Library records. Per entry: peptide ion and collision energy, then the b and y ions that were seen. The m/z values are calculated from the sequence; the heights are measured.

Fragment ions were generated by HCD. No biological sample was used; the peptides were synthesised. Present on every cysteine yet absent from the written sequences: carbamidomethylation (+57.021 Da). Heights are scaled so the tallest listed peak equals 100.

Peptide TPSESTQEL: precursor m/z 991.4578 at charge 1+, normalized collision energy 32
> 132.102|19 <y1>
> 199.108|64 <b2>
> 261.145|4 <y2>
> 286.140|36 <b3>
> 389.203|15 <y3>
> 415.182|100 <b4>
> 502.214|84 <b5>
> 603.262|23 <b6>
> 706.325|6 <y6>
> 731.321|65 <b7>
> 860.363|56 <b8>
> 890.410|35 <y8>

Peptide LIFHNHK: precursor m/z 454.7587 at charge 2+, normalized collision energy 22
> 147.113|13 <y1>
> 227.175|34 <b2>
> 341.675|57 <y5++>
> 398.215|35 <y3>
> 398.217|35 <y6++>
> 535.274|20 <y4>
> 682.342|100 <y5>
> 762.405|14 <b6>

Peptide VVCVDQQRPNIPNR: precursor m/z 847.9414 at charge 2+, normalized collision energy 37
> 175.119|35 <y1>
> 199.144|11 <b2>
> 289.162|2 <y2>
> 359.175|31 <b3>
> 386.215|46 <y3>
> 433.751|4 <y7++>
> 458.243|3 <b4>
> 497.781|4 <y8++>
> 499.299|8 <y4>
> 561.810|100 <y9++>
> 573.270|2 <b5>
> 613.342|2 <y5>
> 619.323|4 <y10++>
> 668.858|5 <y11++>
> 701.329|2 <b6>
> 710.394|62 <y6>
> 748.873|6 <y12++>
> 798.407|4 <y13++>
> 829.387|3 <b7>
> 866.495|1 <y7>
> 985.488|13 <b8>
> 1196.584|11 <b10>
> 1309.668|9 <b11>
> 1520.764|7 <b13>

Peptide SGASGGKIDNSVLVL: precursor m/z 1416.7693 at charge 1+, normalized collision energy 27
> 545.268|15 <b7>
> 658.352|33 <b8>
> 773.379|24 <b9>
> 887.422|13 <b10>
> 974.454|15 <b11>
> 1000.604|3 <y9>
> 1057.625|4 <y10>
> 1073.522|37 <b12>
> 1114.647|4 <y11>
> 1186.606|50 <b13>
> 1201.679|5 <y12>
> 1272.716|3 <y13>
> 1285.675|100 <b14>

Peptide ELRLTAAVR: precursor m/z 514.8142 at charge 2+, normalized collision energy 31
> 175.119|79 <y1>
> 243.134|2 <b2>
> 274.187|3 <y2>
> 345.224|12 <y3>
> 393.751|3 <y7++>
> 399.235|8 <b3>
> 416.262|9 <y4>
> 450.293|100 <y8++>
> 517.309|26 <y5>
> 613.367|8 <b5>
> 630.393|23 <y6>
> 684.404|6 <b6>
> 755.441|30 <b7>
> 854.509|34 <b8>